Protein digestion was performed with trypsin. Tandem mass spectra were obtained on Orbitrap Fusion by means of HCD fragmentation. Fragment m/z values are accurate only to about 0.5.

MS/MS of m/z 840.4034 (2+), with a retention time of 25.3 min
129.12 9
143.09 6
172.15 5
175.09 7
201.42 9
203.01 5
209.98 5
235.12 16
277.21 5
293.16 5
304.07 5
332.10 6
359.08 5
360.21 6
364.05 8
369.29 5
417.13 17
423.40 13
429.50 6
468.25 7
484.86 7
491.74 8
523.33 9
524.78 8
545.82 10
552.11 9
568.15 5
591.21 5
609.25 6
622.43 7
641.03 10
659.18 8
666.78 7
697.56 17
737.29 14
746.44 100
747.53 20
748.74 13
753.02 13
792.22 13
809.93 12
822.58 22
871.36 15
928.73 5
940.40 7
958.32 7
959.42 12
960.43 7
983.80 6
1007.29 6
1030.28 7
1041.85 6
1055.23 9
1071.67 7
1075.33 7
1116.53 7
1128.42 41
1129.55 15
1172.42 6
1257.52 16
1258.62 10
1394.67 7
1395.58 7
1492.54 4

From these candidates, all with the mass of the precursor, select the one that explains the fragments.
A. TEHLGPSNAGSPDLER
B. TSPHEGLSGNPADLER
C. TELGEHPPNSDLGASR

B, sequence TSPHEGLSGNPADLER. Totals of matched b and y ions: 6 for A, 15 for B and 2 for C.

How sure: 99%
Ion assignments:
* 746.44 = y14^2
* 1128.42 = y11
* 417.13 = y3
* 1257.52 = y12
* 1129.55 = y11 iso1
* 871.36 = y8
* 737.29 = y14-H2O^2
* 792.22 = b8-NH3
* 1258.62 = y12 iso1
* 552.11 = b5
* 175.09 = y1
* 958.32 = y9
* 1394.67 = y13
* 940.40 = y9-H2O
* 1395.58 = y13 iso1
* 609.25 = b6
* 591.21 = b6-H2O
* 304.07 = y2